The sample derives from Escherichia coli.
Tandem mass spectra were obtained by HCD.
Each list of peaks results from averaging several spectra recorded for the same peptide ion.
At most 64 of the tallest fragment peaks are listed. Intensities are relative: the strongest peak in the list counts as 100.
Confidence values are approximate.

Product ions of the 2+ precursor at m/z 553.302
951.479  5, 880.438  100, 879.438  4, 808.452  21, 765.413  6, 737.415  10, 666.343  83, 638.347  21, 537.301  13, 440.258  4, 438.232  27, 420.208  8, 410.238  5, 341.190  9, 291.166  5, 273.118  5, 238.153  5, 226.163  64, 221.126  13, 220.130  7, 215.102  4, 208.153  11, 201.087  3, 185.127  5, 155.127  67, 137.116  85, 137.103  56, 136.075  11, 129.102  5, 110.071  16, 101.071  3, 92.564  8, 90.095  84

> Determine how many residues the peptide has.
The peptide is 10 residues long.

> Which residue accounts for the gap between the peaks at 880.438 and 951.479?
Between the peaks lies a gap of 71.041, matching alanine (A), for which the residue mass is 71.037.

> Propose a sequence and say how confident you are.
AR(+10)AEVEVDAK(+8) (0.99)

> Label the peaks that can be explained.
880.438 = b8; 137.116 = y1-H2O; 666.343 = b6; 155.127 = y1; 226.163 = y2; 438.232 = b4; 638.347 = a6; 221.126 = b2-NH3; 537.301 = b5; 208.153 = y2-H2O; 737.415 = a7; 341.190 = y3; 765.413 = b7; 410.238 = a4; 951.479 = b9; 238.153 = b2; 440.258 = y4; 215.102 = internal-VD; 201.087 = internal-AE